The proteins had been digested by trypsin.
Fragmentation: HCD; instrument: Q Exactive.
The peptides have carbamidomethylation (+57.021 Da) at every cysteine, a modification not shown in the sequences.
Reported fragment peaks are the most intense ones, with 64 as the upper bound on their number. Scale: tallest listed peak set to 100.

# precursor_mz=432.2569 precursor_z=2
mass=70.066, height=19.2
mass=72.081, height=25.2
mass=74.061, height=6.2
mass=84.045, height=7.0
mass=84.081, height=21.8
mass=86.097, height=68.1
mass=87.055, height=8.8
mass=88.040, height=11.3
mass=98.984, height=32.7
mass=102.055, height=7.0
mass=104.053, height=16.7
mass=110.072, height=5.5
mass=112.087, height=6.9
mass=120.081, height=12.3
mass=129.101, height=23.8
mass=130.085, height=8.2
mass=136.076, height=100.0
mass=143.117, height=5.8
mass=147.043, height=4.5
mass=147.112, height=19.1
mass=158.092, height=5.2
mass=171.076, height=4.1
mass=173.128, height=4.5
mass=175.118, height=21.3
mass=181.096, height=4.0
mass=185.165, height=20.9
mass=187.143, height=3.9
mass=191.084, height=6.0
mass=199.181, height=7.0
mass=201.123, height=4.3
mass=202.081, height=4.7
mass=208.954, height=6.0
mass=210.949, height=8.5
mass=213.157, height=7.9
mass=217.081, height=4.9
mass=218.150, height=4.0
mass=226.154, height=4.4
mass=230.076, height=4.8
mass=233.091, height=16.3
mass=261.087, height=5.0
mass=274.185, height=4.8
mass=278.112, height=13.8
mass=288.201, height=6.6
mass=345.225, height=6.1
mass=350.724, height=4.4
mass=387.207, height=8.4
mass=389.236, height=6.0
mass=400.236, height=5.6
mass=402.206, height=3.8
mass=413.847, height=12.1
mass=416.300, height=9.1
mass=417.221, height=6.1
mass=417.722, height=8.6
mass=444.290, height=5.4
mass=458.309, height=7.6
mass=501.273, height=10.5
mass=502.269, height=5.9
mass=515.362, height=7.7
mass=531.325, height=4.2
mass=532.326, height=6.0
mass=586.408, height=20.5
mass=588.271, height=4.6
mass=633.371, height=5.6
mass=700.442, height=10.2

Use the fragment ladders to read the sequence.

The neutral mass of the precursor (m/z 432.2569, 2+) is 862.499 Da.

y series, C-terminal end first, starting from the mass of water plus a proton (19.018):
y1 147.112: +128.094 = K
y3 416.300: +269.188 = a gap that fits L/I + R (order open)
y4 515.362: +99.062 = V
y5 586.408: +71.046 = A
y6 700.442: +114.034 = N
The whole peptide (MH+) lies 163.06 above the last y ion, matching Y

The steps fix YNAV<269.188>K, where a mass stands for residues that they leave open.

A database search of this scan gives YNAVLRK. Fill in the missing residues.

269.188 Da is LR, whose residues add up to 269.185.
Peptide mass: 862.502 Da (calculated).

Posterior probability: 0.99
Fragment annotation:
immonium V: 72.081
immonium K-NH3: 84.081
immonium L/I: 86.097
immonium N: 87.055
immonium R-NH3: 112.087
y_1-H2O+: 129.101
y_1-NH3+: 130.085
immonium Y: 136.076
y_1+: 147.112
b_2-NH3+: 261.087
b_2+: 278.112
y_6++: 350.724
y_3+: 416.300
y_4+: 515.362
y_5+: 586.408
y_6+: 700.442